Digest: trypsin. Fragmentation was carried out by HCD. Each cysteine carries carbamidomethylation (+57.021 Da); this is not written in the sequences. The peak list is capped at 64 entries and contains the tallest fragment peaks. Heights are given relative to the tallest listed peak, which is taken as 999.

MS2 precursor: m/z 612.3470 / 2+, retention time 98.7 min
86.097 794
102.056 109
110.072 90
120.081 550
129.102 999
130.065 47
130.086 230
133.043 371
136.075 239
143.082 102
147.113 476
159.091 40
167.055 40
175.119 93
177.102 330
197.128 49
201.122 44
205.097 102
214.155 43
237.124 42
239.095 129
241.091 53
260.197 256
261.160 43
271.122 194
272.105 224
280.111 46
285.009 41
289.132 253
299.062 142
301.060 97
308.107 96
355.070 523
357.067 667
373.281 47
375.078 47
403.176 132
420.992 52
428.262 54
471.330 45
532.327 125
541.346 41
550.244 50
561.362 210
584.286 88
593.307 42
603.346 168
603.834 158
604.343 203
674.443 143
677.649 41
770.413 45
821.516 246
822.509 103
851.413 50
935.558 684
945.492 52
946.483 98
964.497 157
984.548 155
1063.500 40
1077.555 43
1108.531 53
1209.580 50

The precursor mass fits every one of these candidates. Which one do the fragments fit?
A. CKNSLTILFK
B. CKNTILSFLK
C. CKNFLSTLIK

Result: C, CKNFLSTLIK.

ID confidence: 99%
Peaks accounted for: 86.097: immonium L/I; 120.081: immonium F; 129.102: y1-H2O; 130.086: y1-NH3; 133.043: a1; 147.113: y1; 201.122: int LS; 260.197: y2; 261.160: int FL; 271.122: b2-H2O; 272.105: b2-NH3; 289.132: b2; 373.281: y3; 403.176: b3; 532.327: y9²⁺; 550.244: b4; 561.362: y5; 603.346: p-H2O²⁺; 603.834: p-NH3²⁺; 674.443: y6; 821.516: y7; 851.413: b7; 935.558: y8; 946.483: b8-H2O; 964.497: b8